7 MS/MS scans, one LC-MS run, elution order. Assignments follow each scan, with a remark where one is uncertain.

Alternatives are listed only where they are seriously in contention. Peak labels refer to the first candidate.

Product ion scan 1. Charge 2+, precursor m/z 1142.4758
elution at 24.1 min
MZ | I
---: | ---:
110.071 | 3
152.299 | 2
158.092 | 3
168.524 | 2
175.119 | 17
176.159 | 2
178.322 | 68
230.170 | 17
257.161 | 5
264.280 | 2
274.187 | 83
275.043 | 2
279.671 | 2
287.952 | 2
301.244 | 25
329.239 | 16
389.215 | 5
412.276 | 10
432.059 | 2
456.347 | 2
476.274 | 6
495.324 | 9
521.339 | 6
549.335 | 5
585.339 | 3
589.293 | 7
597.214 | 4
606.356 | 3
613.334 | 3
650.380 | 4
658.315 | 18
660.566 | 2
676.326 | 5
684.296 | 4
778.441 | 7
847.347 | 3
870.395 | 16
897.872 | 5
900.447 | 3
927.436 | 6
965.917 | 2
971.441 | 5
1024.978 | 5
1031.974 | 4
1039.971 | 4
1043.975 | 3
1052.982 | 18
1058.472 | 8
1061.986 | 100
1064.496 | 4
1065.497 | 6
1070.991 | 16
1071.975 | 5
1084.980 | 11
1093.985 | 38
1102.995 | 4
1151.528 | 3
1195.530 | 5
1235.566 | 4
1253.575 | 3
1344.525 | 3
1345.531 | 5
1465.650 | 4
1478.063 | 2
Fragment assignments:
- Imm-H, 110.071
- y1-NH3, 158.092
- y1, 175.119
- intact tag, 230.170
- y2-NH3, 257.161
- y2, 274.187
- a1, 301.244
- b1, 329.239
- y3, 389.215
- b2-CH4SO, 412.276
- b2, 476.274
- b3-CH4SO, 549.335
- a3, 585.339
- y5, 589.293
- b3, 613.334
- b4-CH4SO, 650.380
- y6-H3PO4, 658.315
- b5-CH4SO, 778.441
- y8-H3PO4, 870.395
- b6-CH4SO, 927.436
- y9-H3PO4, 971.441
- y10-H3PO4, 1058.472
- b7-CH4SO, 1064.496
- b8-CH4SO, 1151.528
- y11-H3PO4, 1195.530
- y12-H3PO4, 1344.525
Shortlist:
- (+229.16)-VM(+15.99)HTQC(+45.99)HSTPDS(+79.97)AEDVR [very likely]
- (+229.16)-VM(+15.99)HTQC(+45.99)HST(+79.97)PDSAEDVR [long shot]
The peaks do not settle the modification site.
Theoretical neutral mass: 2282.9322 Da; Protein: Alpha-2-HS-glycoprotein (Ahsg, P29699); Order taken from the database: T4-S12, A13-E14

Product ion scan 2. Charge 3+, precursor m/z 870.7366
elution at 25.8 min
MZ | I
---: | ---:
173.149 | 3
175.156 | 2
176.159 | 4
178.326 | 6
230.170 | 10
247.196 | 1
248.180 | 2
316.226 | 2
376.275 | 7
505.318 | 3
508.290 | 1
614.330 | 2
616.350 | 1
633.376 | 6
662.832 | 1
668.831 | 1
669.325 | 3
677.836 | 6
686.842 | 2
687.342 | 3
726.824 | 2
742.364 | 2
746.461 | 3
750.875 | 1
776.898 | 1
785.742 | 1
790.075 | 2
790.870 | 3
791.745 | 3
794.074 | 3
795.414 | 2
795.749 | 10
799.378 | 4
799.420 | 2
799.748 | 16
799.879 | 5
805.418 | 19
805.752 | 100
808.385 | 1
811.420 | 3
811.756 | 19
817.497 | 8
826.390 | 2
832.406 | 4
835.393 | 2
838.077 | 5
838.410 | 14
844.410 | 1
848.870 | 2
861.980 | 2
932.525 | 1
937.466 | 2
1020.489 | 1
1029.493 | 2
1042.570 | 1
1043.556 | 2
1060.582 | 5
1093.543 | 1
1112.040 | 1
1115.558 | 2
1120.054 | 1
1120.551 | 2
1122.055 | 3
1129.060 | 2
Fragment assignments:
- intact tag, 230.170
- y1, 376.275
- y2, 505.318
- y3-NH3, 616.350
- y3, 633.376
- b11-H3PO4++, 726.824
- y4, 746.461
- y5, 817.497
- precursor-H3PO4+++, 838.077
- precursor-H3PO4+++ isotope, 838.410
- y6, 932.525
- y7-H2O, 1042.570
- y7-NH3, 1043.556
- y7, 1060.582
Shortlist:
- (+229.16)-S(+79.97)RSSS(+79.97)RAEANDQDAIQEK(+229.16) [long shot]
- (+229.16)-S(+79.97)RSS(+79.97)SRAEANDQDAIQEK(+229.16) [long shot]
- (+229.16)-S(+79.97)RS(+79.97)SSRAEANDQDAIQEK(+229.16) [long shot]
- (+229.16)-SRS(+79.97)SS(+79.97)RAEANDQDAIQEK(+229.16) [long shot]
The peaks do not settle the modification site.

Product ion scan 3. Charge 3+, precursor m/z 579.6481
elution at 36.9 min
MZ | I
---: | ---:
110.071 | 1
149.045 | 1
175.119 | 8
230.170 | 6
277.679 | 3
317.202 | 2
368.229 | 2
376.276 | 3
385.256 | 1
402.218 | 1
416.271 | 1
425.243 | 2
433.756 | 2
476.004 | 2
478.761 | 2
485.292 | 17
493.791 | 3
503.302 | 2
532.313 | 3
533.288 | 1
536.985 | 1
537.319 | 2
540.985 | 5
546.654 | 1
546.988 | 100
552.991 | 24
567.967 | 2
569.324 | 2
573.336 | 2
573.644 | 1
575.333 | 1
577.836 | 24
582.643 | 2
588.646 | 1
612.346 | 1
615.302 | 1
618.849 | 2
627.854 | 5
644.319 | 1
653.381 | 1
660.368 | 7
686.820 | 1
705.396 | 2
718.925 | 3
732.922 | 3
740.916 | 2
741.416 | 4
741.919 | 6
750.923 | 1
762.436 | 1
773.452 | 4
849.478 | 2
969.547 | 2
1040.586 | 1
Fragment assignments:
- y1, 175.119
- intact tag, 230.170
- b1, 317.202
- y3-NH3, 368.229
- y3, 385.256
- b2, 416.271
- b7-H3PO4++, 433.756
- b3-H3PO4, 485.292
- y9++, 493.791
- precursor-H3PO4+++, 546.988
- y11-NH3++, 569.324
- y5, 573.336
- precursor-H2O+++, 573.644
- y11++, 577.836
- y12-H3PO4++, 612.346
- b11-H3PO4++, 627.854
- b5-H3PO4, 653.381
- y6, 660.368
- b13-H3PO4++, 732.922
- y7, 773.452
- y9-NH3, 969.547
- y10-NH3, 1040.586
Shortlist:
- (+229.16)-SVS(+79.97)PAGRISTSPIR [near certain]
Theoretical neutral mass: 1735.9185 Da; Protein: Titin (Ttn, A2ASS6); Order taken from the database: P4-A5, G6-R7, T10-S11, P12-I13

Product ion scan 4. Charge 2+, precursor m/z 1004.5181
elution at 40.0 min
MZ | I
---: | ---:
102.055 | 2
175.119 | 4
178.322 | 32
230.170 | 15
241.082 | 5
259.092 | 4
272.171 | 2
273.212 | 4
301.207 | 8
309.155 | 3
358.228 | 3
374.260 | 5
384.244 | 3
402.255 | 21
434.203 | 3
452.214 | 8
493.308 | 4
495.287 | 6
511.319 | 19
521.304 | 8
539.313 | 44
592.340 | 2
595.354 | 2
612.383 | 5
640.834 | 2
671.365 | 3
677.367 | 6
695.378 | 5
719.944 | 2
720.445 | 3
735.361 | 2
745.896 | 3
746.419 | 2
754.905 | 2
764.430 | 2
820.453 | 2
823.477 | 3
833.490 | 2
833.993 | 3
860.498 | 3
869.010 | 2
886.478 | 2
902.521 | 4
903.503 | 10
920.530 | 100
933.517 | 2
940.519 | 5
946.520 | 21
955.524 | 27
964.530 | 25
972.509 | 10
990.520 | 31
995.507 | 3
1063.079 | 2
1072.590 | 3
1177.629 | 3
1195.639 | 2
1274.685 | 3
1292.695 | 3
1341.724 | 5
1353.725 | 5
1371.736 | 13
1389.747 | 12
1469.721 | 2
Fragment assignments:
- y1, 175.119
- intact tag, 230.170
- a1, 273.212
- b1, 301.207
- PPN internal, 309.155
- a2, 374.260
- b2-H2O, 384.244
- b2, 402.255
- a3, 511.319
- b3-H2O, 521.304
- b3, 539.313
- y5-NH3, 595.354
- y5, 612.383
- y13++, 735.361
- b13-H3PO4++, 754.905
- b6, 820.453
- y7, 823.477
- y8-NH3, 903.503
- y8, 920.530
- precursor-H3PO4++, 955.524
- b8-H3PO4, 990.520
- precursor-H2O++, 995.507
- y11-H3PO4, 1177.629
- y12-H3PO4, 1274.685
- y13-H3PO4, 1371.736
- y13, 1469.721
Shortlist:
- (+229.16)-ATHPPSST(+79.97)PPNPLLNR [very likely]
- (+229.16)-ATHPPSS(+79.97)TPPNPLLNR [long shot]
The peaks do not settle the modification site.
Theoretical neutral mass: 2007.0142 Da; Protein: Voltage-dependent L-type calcium channel subunit beta-1 (Cacnb1, Q8R3Z5); Order taken from the database: P4-S6, S7-T8, P10-N11, P12-N15

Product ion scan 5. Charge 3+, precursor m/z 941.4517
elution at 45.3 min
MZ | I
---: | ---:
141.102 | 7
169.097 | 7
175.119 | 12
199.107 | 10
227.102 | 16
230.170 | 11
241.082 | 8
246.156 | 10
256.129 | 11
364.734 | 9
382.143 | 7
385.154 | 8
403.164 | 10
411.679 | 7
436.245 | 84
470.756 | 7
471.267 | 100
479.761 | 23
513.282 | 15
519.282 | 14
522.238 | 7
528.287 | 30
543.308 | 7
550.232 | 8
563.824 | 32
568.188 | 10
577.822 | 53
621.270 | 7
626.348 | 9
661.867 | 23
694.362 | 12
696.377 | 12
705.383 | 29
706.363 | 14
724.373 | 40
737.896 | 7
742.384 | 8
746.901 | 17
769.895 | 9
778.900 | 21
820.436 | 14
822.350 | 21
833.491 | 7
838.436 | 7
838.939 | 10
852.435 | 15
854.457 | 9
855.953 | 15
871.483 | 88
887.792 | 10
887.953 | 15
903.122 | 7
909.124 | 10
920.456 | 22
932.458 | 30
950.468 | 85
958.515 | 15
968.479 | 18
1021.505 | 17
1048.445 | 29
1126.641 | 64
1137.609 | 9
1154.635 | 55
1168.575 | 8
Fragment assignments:
- PA-CO internal, 141.102
- PA internal, 169.097
- y1, 175.119
- PE-CO internal, 199.107
- PE internal, 227.102
- intact tag, 230.170
- y2, 246.156
- PAS internal, 256.129
- SM(+15.99)F internal, 382.143
- y8-NH3++, 403.164
- y8++, 411.679
- b6++, 436.245
- b7-H2O++, 470.756
- y5, 471.267
- b7++, 479.761
- b8-H2O++, 519.282
- b8++, 528.287
- b3-NH3, 543.308
- PASM(+15.99)F internal, 550.232
- b9++, 577.822
- PASM(+15.99)FA internal, 621.270
- b10++, 626.348
- b11++, 661.867
- b12-H2O++, 696.377
- b12++, 705.383
- y8-H3PO4, 724.373
- b13-H2O++, 769.895
- b13++, 778.900
- y8, 822.350
- b14++, 852.435
- b6-NH3, 854.457
- b6, 871.483
- b15++, 887.953
- y10-H3PO4, 950.468
- b7, 958.515
- y11-H3PO4, 1021.505
- y10, 1048.445
- a9, 1126.641
- b9-NH3, 1137.609
- b9, 1154.635
- y12-H3PO4, 1168.575
Shortlist:
- (+229.16)-SRSPVDSPVPASM(+15.99)FAPEPSS(+79.97)PGAAR [very likely]
- (+229.16)-SRSPVDSPVPASM(+15.99)FAPEPS(+79.97)SPGAAR [long shot]
The peaks do not settle the modification site.
Theoretical neutral mass: 2821.3309 Da; Protein: GTP-binding protein 1 (Gtpbp1, O08582); Order taken from the database: S1-D6, P16-E17, P18-S20, P21-A23

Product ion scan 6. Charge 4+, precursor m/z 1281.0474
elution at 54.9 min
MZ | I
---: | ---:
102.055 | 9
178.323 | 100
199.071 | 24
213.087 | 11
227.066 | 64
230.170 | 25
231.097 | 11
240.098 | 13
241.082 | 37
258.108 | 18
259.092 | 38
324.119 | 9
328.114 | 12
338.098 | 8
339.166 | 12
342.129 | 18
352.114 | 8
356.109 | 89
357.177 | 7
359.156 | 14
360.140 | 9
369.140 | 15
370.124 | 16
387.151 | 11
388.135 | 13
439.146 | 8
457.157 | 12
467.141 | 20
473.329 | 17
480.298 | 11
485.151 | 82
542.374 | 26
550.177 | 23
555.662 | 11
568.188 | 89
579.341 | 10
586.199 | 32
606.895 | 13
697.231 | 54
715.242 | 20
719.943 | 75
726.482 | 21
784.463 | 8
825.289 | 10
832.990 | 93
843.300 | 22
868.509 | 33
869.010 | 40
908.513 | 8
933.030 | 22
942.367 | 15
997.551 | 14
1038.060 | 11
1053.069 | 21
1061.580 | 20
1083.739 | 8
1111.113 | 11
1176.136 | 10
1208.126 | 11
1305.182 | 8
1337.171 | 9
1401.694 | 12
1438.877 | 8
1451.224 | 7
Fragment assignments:
- Imm-E, 102.055
- ET-H2O internal, 213.087
- b2-H3PO4, 227.066
- intact tag, 230.170
- ET internal, 231.097
- EQ-H2O internal, 240.098
- EE-H2O internal, 241.082
- EQ internal, 258.108
- EE internal, 259.092
- EQV-H2O internal, 339.166
- EET-H2O internal, 342.129
- b3-H3PO4, 356.109
- EQV internal, 357.177
- TEQ internal, 359.156
- EET internal, 360.140
- EEQ-H2O internal, 369.140
- EEE-H2O internal, 370.124
- EEQ internal, 387.151
- EEE internal, 388.135
- y2, 473.329
- y8+++, 480.298
- b4-H3PO4, 485.151
- y5++, 542.374
- y10+++, 555.662
- y11+++, 579.341
- b5-H3PO4, 586.199
- y6++, 606.895
- b6-H3PO4, 715.242
- y8++, 719.943
- y4, 726.482
- y9++, 784.463
- y10++, 832.990
- b7-H3PO4, 843.300
- y11++, 868.509
- y11++ isotope, 869.010
- y12++, 933.030
- b8-H3PO4, 942.367
- y13++, 997.551
- y14-NH3++, 1053.069
- y14++, 1061.580
- y5, 1083.739
- y15++, 1111.113
- y8, 1438.877
Shortlist:
- (+42.01)-S(+79.97)DEETEQVEEQY(+79.97)EEEEEAQEEEVQEEAPEPEEK(+229.16)PRPK(+229.16) [near certain]
Theoretical neutral mass: 5120.1638 Da; Protein: Isoform B1e16 of Troponin T, fast skeletal muscle (Tnnt3, Q9QZ47-7); Order taken from the database: S1-E22, P30-E31, P34-R35, P36-K37

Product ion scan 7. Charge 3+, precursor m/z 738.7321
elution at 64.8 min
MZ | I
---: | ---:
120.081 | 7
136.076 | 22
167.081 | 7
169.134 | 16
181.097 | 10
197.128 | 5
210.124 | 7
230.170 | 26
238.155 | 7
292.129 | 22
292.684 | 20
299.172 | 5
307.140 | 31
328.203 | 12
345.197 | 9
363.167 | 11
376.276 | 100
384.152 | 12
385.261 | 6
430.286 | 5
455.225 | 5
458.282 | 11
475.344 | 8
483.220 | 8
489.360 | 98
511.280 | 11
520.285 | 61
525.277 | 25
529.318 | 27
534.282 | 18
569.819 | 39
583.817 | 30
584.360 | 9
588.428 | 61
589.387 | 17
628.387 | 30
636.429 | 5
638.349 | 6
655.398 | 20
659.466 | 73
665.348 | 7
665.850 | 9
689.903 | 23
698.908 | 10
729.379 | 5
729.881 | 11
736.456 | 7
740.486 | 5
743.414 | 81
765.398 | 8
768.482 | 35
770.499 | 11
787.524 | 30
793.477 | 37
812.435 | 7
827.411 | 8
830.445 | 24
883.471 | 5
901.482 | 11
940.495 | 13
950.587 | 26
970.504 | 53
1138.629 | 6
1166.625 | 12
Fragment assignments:
- Imm-Y, 136.076
- PV-CO internal, 169.134
- PV internal, 197.128
- intact tag, 230.170
- YQ internal, 292.129
- QAV internal, 299.172
- b1, 345.197
- YQA internal, 363.167
- y1, 376.276
- a2, 430.286
- b2, 458.282
- y2, 489.360
- b3, 529.318
- y3, 588.428
- b4, 628.387
- y4, 659.466
- b5, 743.414
- y5-NH3, 770.499
- y5, 787.524
- b6-H2O, 812.435
- b6, 830.445
- b7-H2O, 883.471
- b7, 901.482
- y6, 950.587
- b8-H3PO4, 970.504
- b10-H3PO4, 1166.625
Shortlist:
- (+229.16)-DLAVDSAS(+79.97)PVYQAVIK(+229.16) [near certain]
Theoretical neutral mass: 2213.1750 Da; Protein: LIM domain-binding protein 3 (Ldb3, Q9JKS4); Order taken from the database: S8-V10

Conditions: The material is from Mus musculus. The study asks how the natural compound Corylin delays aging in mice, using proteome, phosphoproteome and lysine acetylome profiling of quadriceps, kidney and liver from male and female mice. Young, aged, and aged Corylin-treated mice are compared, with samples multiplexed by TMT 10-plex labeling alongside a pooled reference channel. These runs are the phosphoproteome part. Experimental condition: strain: C57BL/6J; material: quadriceps muscle; extract: TiO2 phosphopeptide enrichment (acetyl-lysine flow-through); sex: male; mixed groups: young, aged, aged + Corylin, pooled reference. Digestion: trypsin. Spectra from Orbitrap Fusion Lumos.